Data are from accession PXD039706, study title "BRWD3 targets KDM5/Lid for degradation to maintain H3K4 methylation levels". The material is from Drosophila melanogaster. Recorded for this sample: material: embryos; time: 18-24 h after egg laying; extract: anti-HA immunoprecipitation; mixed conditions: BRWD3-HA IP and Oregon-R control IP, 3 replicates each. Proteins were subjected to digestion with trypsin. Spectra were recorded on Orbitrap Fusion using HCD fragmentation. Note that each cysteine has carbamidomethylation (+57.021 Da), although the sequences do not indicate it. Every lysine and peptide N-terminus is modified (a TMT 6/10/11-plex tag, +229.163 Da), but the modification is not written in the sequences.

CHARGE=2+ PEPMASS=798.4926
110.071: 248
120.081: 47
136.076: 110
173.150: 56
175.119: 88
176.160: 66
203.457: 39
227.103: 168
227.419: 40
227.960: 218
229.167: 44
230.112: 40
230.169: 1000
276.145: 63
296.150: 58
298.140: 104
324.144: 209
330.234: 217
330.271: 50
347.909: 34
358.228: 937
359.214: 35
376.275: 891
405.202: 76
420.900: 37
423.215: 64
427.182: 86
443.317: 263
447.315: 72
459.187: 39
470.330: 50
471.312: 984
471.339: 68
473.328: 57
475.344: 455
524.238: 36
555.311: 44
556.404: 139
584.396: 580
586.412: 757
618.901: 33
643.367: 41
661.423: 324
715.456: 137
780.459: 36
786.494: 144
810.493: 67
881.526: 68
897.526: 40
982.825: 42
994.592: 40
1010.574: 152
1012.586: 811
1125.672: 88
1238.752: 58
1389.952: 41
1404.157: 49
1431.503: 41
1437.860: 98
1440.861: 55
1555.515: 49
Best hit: QIIPEAEPIK
Assignment confidence: confident
Also possible: none close
Molecular formula: C68[13C]8H128N14[15N]2O20
Precursor error: +0.4 ppm
Explained intensity: 70%
Cleavages seen: 7 of 9
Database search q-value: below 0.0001
Protein's organism: Drosophila melanogaster
Residues the ladder does not order: P4-E5, P8-I9
Annotated peaks: 230.169 is whole tag, 471.312 is b2, 358.228 is b1, 376.275 is y1, 1012.586 is y7, 586.412 is y3, 584.396 is b3, 443.317 is a2, 330.234 is a1, 227.103 is internal PE, 1010.574 is b7, 786.494 is y5, 556.404 is a3, 715.456 is y4, 298.140 is internal PEA, 1125.672 is y8, 427.182 is internal PEAE, 881.526 is b6, 810.493 is b5, 1238.752 is y9, 897.526 is y6-H2O, 524.238 is internal PEAEP